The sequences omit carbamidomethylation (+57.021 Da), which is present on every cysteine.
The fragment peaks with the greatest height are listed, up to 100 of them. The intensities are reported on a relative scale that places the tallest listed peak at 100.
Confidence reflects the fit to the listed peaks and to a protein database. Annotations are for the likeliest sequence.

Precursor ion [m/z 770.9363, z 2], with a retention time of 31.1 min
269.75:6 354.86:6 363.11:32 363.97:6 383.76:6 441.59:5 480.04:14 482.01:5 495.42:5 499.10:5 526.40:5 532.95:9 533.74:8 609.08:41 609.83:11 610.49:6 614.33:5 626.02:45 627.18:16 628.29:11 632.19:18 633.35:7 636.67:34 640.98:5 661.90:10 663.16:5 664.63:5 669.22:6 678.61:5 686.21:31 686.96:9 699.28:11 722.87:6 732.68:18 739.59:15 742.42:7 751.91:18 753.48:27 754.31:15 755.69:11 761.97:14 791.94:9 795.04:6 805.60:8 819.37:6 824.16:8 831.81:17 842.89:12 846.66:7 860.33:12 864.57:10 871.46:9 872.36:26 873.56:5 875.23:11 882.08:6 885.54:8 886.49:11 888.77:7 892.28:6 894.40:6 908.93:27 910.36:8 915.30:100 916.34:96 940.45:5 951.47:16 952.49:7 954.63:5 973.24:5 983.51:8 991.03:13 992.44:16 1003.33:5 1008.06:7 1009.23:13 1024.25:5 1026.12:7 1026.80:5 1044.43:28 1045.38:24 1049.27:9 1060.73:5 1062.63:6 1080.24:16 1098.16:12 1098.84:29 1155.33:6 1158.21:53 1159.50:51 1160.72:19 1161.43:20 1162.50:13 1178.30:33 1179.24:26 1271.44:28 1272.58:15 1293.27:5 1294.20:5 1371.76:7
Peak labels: {"y3 +DTK": 363.11, "y5 +AV": 532.95, "y6 +V": 632.19, "y9 +PSV": 915.30, "y10 +E": 1044.43, "y11 +N": 1158.21, "y12 +L": 1271.44, "y12^2+": 636.67, "y13^2+ +V": 686.21, "y14^2+ +I": 742.42, "b6": 626.02, "b12": 1178.30, "b5-17": 480.04, "b6-17": 609.08, "b9-17": 892.28, "b12-17": 1161.43, "p-18^2+": 761.97, "y3 iso1": 363.97, "b6 iso1": 627.18, "y6 iso1": 633.35, "y10 iso1": 1045.38, "b12-17 iso1": 1162.50, "b12 iso1": 1179.24, "y12 iso1": 1272.58}
Match: GIVLNEPSVVAVDTK
Assignment confidence: near certain
Lower-ranked matches: none
Mods: none
Formula: C68H117N17O23
Calculated mass: 1539.8508 Da
Explained intensity: 42%
Bond coverage: 9 of 14
Precursor neutral mass: 1539.858 Da

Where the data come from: Sample species: Trichococcus patagoniensis. Sample conditions: strain: DSM 18806T; material: cells; treatment: growth at 0 °C; extract: French press lysate, in-gel tryptic digest; fraction: gel slice c. Digestion was done with trypsin. Mass spectrometer LTQ Orbitrap, fragmentation CID. Fragment m/z values are accurate only to about 0.5.